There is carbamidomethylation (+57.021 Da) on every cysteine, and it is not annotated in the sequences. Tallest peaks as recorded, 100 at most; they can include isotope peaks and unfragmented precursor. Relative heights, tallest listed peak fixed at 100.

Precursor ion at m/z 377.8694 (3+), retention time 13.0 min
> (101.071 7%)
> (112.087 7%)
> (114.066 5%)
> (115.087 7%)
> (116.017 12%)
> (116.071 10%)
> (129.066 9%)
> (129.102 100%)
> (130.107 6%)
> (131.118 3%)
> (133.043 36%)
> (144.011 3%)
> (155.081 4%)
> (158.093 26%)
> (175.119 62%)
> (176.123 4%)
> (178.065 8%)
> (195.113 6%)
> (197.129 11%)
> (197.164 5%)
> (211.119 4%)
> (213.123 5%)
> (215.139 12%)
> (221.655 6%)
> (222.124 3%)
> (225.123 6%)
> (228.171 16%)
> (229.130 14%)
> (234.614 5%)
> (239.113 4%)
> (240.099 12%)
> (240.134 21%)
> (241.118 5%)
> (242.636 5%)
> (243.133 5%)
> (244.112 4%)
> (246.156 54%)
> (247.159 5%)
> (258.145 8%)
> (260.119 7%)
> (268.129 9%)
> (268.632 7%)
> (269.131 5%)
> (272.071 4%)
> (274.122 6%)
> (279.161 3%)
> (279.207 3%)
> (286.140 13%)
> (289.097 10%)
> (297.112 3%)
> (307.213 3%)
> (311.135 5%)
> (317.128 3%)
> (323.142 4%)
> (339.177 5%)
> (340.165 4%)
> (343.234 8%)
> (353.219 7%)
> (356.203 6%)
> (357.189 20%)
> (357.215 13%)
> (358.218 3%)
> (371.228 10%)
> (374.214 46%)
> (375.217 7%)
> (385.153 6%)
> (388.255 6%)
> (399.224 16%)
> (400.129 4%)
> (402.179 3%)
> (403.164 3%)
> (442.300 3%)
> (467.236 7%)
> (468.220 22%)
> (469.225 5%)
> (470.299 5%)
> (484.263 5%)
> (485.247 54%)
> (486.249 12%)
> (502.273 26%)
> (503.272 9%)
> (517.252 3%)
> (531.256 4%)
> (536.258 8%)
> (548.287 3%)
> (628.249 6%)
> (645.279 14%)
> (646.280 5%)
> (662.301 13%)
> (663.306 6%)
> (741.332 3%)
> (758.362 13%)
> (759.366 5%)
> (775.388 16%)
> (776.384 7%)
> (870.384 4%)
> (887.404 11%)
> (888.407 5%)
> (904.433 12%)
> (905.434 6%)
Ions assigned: 175.12 is y1 +R | 246.16 is y2 +A | 374.21 is y3 +Q | 502.27 is y4 +Q | 662.30 is y5 +C | 775.39 is y6 +L | 904.43 is y7 +E | 228.17 is b2 +VK | 357.22 is b3 +E | 470.30 is b4 +L | 158.09 is y1-NH3 | 229.13 is y2-NH3 | 356.20 is y3-H2O | 357.19 is y3-NH3 | 484.26 is y4-H2O | 485.25 is y4-NH3 | 645.28 is y5-NH3 | 323.14 is y5-NH3^2+ | 758.36 is y6-NH3 | 887.40 is y7-NH3 | 442.30 is a4 | 215.14 is internal EL-CO | 225.12 is internal EL-H2O | 240.13 is internal KE-H2O | 243.13 is internal EL | 258.15 is internal KE | 274.12 is internal LC | 289.10 is internal CQ | 353.22 is internal KEL-H2O | 371.23 is internal KEL | 385.15 is internal ELC-H2O | 402.18 is internal LCQ | 403.16 is internal ELC | 531.26 is internal KELC | 101.07 is imm(Q) | 112.09 is imm(R-NH3) | 133.04 is imm(C(cam)) | 176.12 is y1 13C | 247.16 is y2 13C | 358.22 is b3 13C | 375.22 is y3 13C | 486.25 is y4-NH3 13C | 503.27 is y4 13C | 646.28 is y5-NH3 13C | 663.31 is y5 13C | 759.37 is y6-NH3 13C | 776.38 is y6 13C | 888.41 is y7-NH3 13C | 905.43 is y7 13C
Putative IDs:
1) VKELCQQAR	0.99
Chemical formula: C46H82N16O15S
Monoisotopic mass: 1130.5866 Da
Mass error: -0.2 ppm
Precursor neutral mass: 1130.586 Da
Order not shown by the fragments: V1-K2

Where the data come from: The sample: run type: standard. Note that fragmentation was by HCD. No biological sample was used; the peptides were synthesised.